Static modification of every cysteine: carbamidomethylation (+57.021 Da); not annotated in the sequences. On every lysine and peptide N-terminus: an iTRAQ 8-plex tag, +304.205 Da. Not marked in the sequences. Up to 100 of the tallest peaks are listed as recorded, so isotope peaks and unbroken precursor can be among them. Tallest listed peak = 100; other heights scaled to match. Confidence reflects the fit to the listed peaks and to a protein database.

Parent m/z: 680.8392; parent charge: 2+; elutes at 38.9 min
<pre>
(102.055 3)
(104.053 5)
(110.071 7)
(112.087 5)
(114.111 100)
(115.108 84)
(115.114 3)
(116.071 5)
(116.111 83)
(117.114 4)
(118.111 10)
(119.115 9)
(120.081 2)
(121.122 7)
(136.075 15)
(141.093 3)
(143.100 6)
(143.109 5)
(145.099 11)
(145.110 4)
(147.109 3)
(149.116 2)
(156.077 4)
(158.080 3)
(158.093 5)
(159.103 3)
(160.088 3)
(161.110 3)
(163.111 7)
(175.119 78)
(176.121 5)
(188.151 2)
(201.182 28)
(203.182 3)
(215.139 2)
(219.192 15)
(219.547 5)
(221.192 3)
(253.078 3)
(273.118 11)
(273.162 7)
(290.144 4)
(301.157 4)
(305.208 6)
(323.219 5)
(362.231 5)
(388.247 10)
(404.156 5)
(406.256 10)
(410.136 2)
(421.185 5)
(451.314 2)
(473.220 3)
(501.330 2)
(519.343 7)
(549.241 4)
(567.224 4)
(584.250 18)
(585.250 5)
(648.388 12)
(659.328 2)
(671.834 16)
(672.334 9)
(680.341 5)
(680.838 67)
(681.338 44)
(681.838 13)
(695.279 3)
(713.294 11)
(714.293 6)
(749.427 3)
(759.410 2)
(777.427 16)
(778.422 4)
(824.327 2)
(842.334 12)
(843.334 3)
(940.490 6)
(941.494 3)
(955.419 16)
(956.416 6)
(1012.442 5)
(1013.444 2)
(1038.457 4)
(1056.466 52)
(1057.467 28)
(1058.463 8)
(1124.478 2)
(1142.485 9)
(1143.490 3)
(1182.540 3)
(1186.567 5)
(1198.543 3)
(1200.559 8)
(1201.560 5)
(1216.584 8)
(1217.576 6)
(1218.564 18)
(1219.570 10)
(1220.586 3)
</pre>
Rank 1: TLEEYMDR [almost certain]
Modifications: only the fixed ones; Molecular formula: C51[13C]7H93N14[15N]O20S; Calculated monoisotopic mass: 1359.6647 Da; Precursor mass error: -0.6 ppm; Explained intensity: 67%; Taxon: Penaeus vannamei; Neutral mass: 1359.664 Da; Residues the ladder does not order: none
Marked peaks:
- 175.119: y1
- 290.144: y2
- 421.185: y3
- 584.250: y4
- 713.294: y5
- 842.334: y6
- 955.419: y7
- 406.256: b1
- 519.343: b2
- 648.388: b3
- 777.427: b4
- 940.490: b5
- 1186.567: b7
- 158.093: y1-NH3
- 273.118: y2-NH3
- 404.156: y3-NH3
- 567.224: y4-NH3
- 695.279: y5-H2O
- 824.327: y6-H2O
- 501.330: b2-H2O
- 759.410: b4-H2O
- 671.834: precursor-H2O++
- 680.838: precursor++
- 410.136: int. YMD
- 102.055: immonium E
- 104.053: immonium M
- 112.087: immonium R-NH3
- 136.075: immonium Y
- 114.111: reporter ion
- 115.108: reporter ion
- 115.114: reporter ion
- 116.111: reporter ion
- 117.114: reporter ion
- 118.111: reporter ion
- 119.115: reporter ion
- 121.122: reporter ion
- 176.121: y1 isotope
- 585.250: y4 isotope
- 672.334: precursor-H2O++ isotope
- 681.338: precursor++ isotope
- 681.838: precursor++ 2nd isotope
- 714.293: y5 isotope
- 843.334: y6 isotope
- 941.494: b5 isotope
- 956.416: y7 isotope

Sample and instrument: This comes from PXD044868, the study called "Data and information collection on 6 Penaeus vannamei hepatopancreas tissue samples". Sample from Penaeus vannamei. The sample: material: hepatopancreas; treatment: white spot syndrome virus infection; time: 12 h post infection. The proteins were cleaved with trypsin. The instrument in this experiment was Q Exactive HF.